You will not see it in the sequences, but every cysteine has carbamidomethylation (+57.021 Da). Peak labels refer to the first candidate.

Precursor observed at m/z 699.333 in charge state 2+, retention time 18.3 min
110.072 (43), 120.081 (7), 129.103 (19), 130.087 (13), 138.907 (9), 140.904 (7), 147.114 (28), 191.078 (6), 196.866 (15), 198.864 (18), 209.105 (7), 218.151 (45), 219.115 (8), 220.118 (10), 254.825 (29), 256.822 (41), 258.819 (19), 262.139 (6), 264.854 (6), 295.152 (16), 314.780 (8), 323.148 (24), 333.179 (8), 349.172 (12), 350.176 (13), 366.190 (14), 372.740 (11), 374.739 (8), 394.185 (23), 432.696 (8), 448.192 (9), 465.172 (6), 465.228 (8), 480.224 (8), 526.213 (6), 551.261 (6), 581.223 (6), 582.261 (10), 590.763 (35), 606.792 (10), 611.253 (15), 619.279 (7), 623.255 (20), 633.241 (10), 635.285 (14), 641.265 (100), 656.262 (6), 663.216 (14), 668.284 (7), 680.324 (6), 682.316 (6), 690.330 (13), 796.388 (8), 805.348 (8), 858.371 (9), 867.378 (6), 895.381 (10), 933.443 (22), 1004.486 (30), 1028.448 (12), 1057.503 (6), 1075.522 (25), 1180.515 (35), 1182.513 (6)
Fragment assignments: y1 +K = 147.11, y2 +A = 218.15, y3 +D = 333.18, y8 = 796.39, y9 +H = 933.44, y10 +A = 1004.49, y11 +A = 1075.52, y12++ +H = 606.79, b4 = 323.15, b5 +A = 394.19, b6 +A = 465.23, b10 = 895.38, b10++ = 448.19, b13 +VAD = 1180.52, b13++ = 590.76, y1-H2O = 129.10, y1-NH3 = 130.09, y11-H2O = 1057.50, a4 = 295.15, a5 = 366.19, precursor-H2O++ = 690.33, int(AH) = 209.11, Imm-H = 110.07
Likeliest peptide: GGAHAAHAAEVADAK, carrying a sodium ion in place of a proton (+21.982 Da) at an undetermined site
ID confidence: highly likely
Protein: Small ribosomal subunit protein eS8 (RPS8A, Q59T44)
Residues: 126-140
Organism: Candida albicans

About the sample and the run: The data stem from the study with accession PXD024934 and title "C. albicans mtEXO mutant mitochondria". The sample was taken from Candida albicans. Recorded for this sample: material: isolated mitochondria; extract: FASP trypsin digest. The protein sample was treated with trypsin for digestion. The spectra come from LTQ Orbitrap Elite, and fragmentation was by HCD.